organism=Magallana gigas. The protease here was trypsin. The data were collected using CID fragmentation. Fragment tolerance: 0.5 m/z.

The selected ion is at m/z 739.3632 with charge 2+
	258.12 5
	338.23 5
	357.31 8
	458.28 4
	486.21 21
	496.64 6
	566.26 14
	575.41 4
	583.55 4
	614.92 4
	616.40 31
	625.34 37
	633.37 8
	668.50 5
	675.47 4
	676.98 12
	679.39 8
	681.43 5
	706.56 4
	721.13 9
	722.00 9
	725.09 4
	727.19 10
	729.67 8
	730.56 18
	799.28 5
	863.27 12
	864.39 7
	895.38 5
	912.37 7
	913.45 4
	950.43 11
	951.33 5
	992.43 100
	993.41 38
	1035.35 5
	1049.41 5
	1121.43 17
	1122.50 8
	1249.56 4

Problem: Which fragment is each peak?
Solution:
992.43  y8
993.41  y8 isotope
625.34  y10^2
616.40  y10-H2O^2
486.21  b4
730.56  parent-H2O^2
1121.43  y9
566.26  y4 or b5-NH3
679.39  y5
357.31  b3
912.37  b8
496.64  y8^2
799.28  b7
338.23  y2
1249.56  y10
913.45  b8 isotope
458.28  a4

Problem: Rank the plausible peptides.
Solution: VEQEPSEIDLYR
Confidence in the match: 99%
Not ruled out: n/a

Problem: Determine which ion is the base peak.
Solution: The annotation at m/z 992.43 is y8, which stands for the last 8 residues (PSEIDLYR), charge 1+.

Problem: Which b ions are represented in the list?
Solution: b3, b4, b7 and b8.

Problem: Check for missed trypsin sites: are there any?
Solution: None present.